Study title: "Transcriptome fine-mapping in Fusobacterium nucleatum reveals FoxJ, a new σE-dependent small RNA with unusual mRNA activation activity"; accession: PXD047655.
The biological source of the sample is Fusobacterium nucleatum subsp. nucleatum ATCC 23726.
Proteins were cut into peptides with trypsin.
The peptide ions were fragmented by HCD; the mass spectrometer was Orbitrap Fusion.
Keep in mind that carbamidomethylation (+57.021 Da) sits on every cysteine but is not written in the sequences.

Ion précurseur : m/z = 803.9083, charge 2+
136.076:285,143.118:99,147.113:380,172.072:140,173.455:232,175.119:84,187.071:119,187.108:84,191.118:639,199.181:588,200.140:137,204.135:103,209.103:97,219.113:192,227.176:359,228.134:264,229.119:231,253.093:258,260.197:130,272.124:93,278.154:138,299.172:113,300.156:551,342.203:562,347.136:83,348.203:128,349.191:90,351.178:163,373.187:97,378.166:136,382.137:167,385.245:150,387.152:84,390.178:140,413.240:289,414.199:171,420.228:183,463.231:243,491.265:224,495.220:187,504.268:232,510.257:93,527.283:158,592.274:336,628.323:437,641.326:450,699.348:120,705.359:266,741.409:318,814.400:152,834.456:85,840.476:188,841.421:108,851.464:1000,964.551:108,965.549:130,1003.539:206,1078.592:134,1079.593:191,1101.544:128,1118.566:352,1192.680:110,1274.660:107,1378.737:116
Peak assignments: 147.113 -> y1, 278.154 -> y2, 349.191 -> y3, 420.228 -> y4, 491.265 -> y5, 628.323 -> y6, 741.409 -> y7, 840.476 -> y8, 1003.539 -> y9, 1118.566 -> y10, 1274.660 -> y12, 219.113 -> b2, 390.178 -> b4, 1101.544 -> y10-17, 191.118 -> a2, 272.124 -> internal-GVD, 351.178 -> internal-HAAA, 378.166 -> internal-VDY, 136.076 -> Y immonium
Best hit: AFNGVDYVIHAAAMK
Certainty: confident
Theoretical neutral mass: 1605.7973 Da | Precursor error: +2.9 ppm | Intensity explained: 32% | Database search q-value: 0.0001 | Taxon: Fusobacterium nucleatum | Order taken from the database: A1-F2
Another precursor seems to contribute: ILDALNIPIHDELK, 2+, precursor 802.46. Ions: 227.176 -> b2, 260.197 -> y2, 342.203 -> b3, 413.240 -> b4, 504.268 -> y4, 641.326 -> y5, 851.464 -> y7, 964.551 -> y8, 1078.592 -> y9